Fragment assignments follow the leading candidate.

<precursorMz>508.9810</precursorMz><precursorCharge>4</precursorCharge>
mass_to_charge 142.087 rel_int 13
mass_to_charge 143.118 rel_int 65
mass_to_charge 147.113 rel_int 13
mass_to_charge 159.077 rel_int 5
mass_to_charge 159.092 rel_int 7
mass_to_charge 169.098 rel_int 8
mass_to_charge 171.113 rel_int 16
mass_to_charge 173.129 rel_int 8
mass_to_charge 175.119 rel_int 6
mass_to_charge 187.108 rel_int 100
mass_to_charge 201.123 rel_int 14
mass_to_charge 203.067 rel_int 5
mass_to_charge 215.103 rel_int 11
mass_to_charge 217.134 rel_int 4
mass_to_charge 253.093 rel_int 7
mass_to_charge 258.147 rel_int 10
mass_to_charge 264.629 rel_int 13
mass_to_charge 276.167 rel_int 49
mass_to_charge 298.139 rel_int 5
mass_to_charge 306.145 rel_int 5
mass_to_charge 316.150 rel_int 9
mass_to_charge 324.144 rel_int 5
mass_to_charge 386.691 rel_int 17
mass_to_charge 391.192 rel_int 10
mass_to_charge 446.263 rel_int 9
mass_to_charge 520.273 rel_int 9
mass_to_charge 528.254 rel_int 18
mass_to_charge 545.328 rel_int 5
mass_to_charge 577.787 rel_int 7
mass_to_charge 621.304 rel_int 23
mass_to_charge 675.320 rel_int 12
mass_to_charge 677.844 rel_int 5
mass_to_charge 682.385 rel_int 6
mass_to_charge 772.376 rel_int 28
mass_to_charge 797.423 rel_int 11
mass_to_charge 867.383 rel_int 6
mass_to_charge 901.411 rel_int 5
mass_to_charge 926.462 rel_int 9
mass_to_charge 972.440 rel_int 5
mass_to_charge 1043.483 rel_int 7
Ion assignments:
  175.119 y1
  276.167 y2
  391.192 y3
  528.254 y4
  264.629 y4^2+
  675.320 y5
  772.376 y6
  386.691 y6^2+
  901.411 y7
  972.440 y8
  1043.483 y9
  215.103 b2
  187.108 a2
  159.077 int SA
  253.093 int HD
  258.147 int VSA
  298.139 int AEP
  306.145 int SAF
  324.144 int HW
  159.092 W immonium
Leading candidate: DVSAFM(+15.99)HWAAEPFHDTR
Probability: 99%
Mods: oxidation on M6 | Molecular formula: C91H125N25O27S | Theoretical neutral mass: 2031.8897 Da | Precursor mass error: +2.5 ppm | Explained intensity: 57% | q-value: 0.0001 | Taxon: Caenorhabditis elegans | Neutral mass: 2031.895 Da | Order not fixed by the main ion series: D1-V2, S3-W8
Likely also present: GIISDLEDHVAVEK, charge 3, m/z 508.94; its peaks: y1 147.113, b2 171.113, y4 446.263, y5 545.328, y6 682.385, y8 926.462

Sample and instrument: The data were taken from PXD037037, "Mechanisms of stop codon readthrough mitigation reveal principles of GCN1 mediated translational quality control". The study's record names Caenorhabditis elegans and Homo sapiens. Proteolytic enzyme: trypsin. Spectra were acquired by HCD fragmentation; the instrument was Q Exactive HF.